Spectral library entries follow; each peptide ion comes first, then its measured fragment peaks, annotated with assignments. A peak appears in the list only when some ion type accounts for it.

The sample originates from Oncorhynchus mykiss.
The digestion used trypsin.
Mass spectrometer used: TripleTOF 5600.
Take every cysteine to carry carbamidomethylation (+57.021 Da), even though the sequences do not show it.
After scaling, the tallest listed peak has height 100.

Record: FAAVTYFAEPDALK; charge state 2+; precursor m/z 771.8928
#1 [219.115 42] (b2)
#2 [290.149 78] (b3)
#3 [331.238 17] (y3)
#4 [389.216 23] (b4)
#5 [490.265 11] (b5)
#6 [543.313 75] (y5)
#7 [654.355 17] (y6-H2O)
#8 [672.360 14] (y6)
#9 [743.393 56] (y7)
#10 [890.470 52] (y8)
#11 [1053.546 42] (y9)
#12 [1154.578 100] (y10)
#13 [1253.638 25] (y11)
#14 [1324.693 9] (y12)
ID confidence: 99%

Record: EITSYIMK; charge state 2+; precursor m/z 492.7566
#1 [215.137 76] (a2)
#2 [225.121 14] (b2-H2O)
#3 [278.152 24] (y2)
#4 [326.172 63] (b3-H2O)
#5 [352.154 47] (internal TSY)
#6 [391.243 23] (y3)
#7 [554.303 33] (y4)
#8 [641.340 52] (y5)
#9 [742.377 100] (y6)
ID confidence: 99%

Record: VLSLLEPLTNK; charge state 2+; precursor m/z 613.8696
#1 [213.159 34] (b2)
#2 [261.154 29] (y2)
#3 [300.187 35] (b3)
#4 [362.203 29] (y3)
#5 [572.347 95] (y5)
#6 [683.375 24] (y6-H2O)
#7 [927.547 23] (y8)
#8 [1014.594 100] (y9)
#9 [1063.591 12] (b10-NH3)
#10 [1127.686 12] (y10)
ID confidence: 99%

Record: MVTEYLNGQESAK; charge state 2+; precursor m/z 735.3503
#1 [203.118 59] (a2)
#2 [231.117 43] (b2)
#3 [315.131 10] (internal GQE)
#4 [332.169 20] (b3)
#5 [394.164 13] (internal TEY)
#6 [434.232 18] (y4)
#7 [443.202 20] (b4-H2O)
#8 [544.271 10] (y5-H2O)
#9 [611.279 10] (y11-H2O++)
#10 [619.309 24] (y6)
#11 [716.321 10] (y7-NH3)
#12 [733.350 52] (y7)
#13 [829.401 7] (y8-NH3)
#14 [846.430 92] (y8)
#15 [1019.471 10] (b9-NH3)
#16 [1120.522 13] (y10-H2O)
#17 [1239.580 100] (y11)
ID confidence: 99%

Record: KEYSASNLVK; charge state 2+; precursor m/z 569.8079
#1 [240.139 22] (b2-H2O)
#2 [246.180 9] (y2)
#3 [251.102 3] (internal YS)
#4 [258.147 3] (b2)
#5 [359.262 5] (y3)
#6 [403.200 5] (b3-H2O)
#7 [421.204 7] (b3)
#8 [447.227 5] (b8++)
#9 [490.235 7] (b4-H2O)
#10 [561.290 21] (p-NH3++)
#11 [631.365 23] (y6)
#12 [718.417 16] (y7)
#13 [762.340 7] (b7-H2O)
#14 [763.319 9] (b7-NH3)
#15 [780.351 21] (b7)
#16 [875.418 6] (b8-H2O)
#17 [881.470 100] (y8)
#18 [893.441 34] (b8)
#19 [975.485 4] (b9-NH3)
#20 [992.497 28] (b9)
#21 [1010.528 35] (y9)
ID confidence: 99%